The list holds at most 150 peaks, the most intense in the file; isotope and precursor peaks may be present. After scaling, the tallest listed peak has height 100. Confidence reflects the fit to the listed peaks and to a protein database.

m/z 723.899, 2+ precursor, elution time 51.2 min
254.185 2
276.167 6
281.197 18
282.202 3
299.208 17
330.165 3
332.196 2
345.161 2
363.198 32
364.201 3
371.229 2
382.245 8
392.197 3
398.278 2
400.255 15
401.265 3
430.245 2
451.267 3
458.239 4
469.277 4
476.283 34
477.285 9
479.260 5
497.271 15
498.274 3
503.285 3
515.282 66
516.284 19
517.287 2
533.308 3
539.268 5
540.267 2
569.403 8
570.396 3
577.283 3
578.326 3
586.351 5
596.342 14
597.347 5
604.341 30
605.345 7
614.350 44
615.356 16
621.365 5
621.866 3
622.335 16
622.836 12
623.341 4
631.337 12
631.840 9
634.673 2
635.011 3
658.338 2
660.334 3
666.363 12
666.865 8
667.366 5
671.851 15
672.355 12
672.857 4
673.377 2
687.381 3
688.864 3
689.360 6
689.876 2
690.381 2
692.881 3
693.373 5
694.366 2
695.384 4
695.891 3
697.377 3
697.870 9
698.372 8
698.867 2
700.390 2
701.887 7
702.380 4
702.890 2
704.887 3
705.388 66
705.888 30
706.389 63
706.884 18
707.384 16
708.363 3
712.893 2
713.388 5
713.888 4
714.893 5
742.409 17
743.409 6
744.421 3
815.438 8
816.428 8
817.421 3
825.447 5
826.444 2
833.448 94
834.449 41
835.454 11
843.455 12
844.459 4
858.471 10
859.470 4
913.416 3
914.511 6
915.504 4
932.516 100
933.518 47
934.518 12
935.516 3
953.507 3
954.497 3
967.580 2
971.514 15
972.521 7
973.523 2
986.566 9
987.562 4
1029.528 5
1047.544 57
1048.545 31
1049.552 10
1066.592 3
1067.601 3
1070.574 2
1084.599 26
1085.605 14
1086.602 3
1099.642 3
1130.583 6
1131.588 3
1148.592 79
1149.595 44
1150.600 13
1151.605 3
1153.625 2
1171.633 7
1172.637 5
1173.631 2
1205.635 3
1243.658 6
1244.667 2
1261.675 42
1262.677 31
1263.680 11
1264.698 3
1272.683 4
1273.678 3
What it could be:
#1 GKLTDVQTQLSTR: near certain
PTMs: none | Intensity explained: 77% | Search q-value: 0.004 | Precursor neutral mass: 1445.783 Da | Specificity: one end was not made by the enzyme | Order not shown by the fragments: none
Annotation:
- y2, 276.17
- y3, 363.20
- y4, 476.28
- y5, 604.34
- y6, 705.39
- y7, 833.45
- y8, 932.52
- y9, 1047.54
- y10, 1148.59
- y11, 1261.68
- y11²⁺, 631.34
- y12²⁺, 695.38
- b3, 299.21
- b4, 400.26
- b5, 515.28
- b6, 614.35
- b7, 742.41
- b8, 843.46
- b9, 971.51
- b10, 1084.60
- b11, 1171.63
- b12, 1272.68
- y6-H2O, 687.38
- y7-H2O, 815.44
- y7-NH3, 816.43
- y8-H2O, 914.51
- y9-H2O, 1029.53
- y10-H2O, 1130.58
- y11-H2O, 1243.66
- y11-H2O²⁺, 622.34
- b3-H2O, 281.20
- b4-H2O, 382.25
- b5-H2O, 497.27
- b6-H2O, 596.34
- b8-H2O, 825.45
- b9-H2O, 953.51
- b9-NH3, 954.50
- b10-H2O, 1066.59
- b11-H2O, 1153.63
- precursor-H2O²⁺, 714.89
- int. LTD, 330.17
- b3-H2O+i, 282.20
- y3+i, 364.20
- y4+i, 477.29
- b5-H2O+i, 498.27
- b5+i, 516.28
- b5+2i, 517.29
- b6-H2O+i, 597.35
- y5+i, 605.35
- b6+i, 615.36
- y11-H2O²⁺+i, 622.84
- y11-H2O²⁺+2i, 623.34
- y11²⁺+i, 631.84
- y12²⁺+i, 695.89
- b7+i, 743.41
- b8-H2O+i, 826.44
- y7+i, 834.45
- y7+2i, 835.45
- b8+i, 844.46
- y8+i, 933.52
- y8+2i, 934.52
- y8+3i, 935.52
- b9+i, 972.52
- b9+2i, 973.52
- y9+i, 1048.55
- y9+2i, 1049.55
- b10-H2O+i, 1067.60
- b10+i, 1085.61
- b10+2i, 1086.60
- y10-H2O+i, 1131.59
- y10+i, 1149.60
- y10+2i, 1150.60
- y10+3i, 1151.61
- b11+i, 1172.64
- b11+2i, 1173.63
- y11-H2O+i, 1244.67
- y11+i, 1262.68
- y11+2i, 1263.68
- b12+i, 1273.68

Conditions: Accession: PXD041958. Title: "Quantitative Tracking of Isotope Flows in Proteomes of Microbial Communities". The sample: organism: acid mine drainage microbial community; material: biofilm; time: time point 0; setting: laboratory bioreactor, 40 °C, aerobic. Enzymatic digestion was performed using trypsin. The measurements used LTQ Orbitrap Velos as the mass spectrometer and CID for fragmentation.